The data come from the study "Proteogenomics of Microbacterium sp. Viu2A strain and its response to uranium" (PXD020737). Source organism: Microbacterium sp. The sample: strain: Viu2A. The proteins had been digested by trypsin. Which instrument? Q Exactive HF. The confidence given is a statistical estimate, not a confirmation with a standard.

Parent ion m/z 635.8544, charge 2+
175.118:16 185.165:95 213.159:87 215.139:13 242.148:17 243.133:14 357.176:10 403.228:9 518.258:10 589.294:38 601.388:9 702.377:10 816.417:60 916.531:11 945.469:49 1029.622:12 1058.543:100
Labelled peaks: 175.118 -> y1; 403.228 -> y3; 518.258 -> y4; 589.294 -> y5; 702.377 -> y6; 816.417 -> y7; 945.469 -> y8; 1058.543 -> y9; 213.159 -> b2; 185.165 -> a2; 215.139 -> int LE-CO; 243.133 -> int LE; 357.176 -> int LEN
Best hit: LVLENLADVER
P(correct): 99%
Modifications: none; Cleavages seen: 8 of 10; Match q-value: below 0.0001; Precursor neutral mass: 1269.694 Da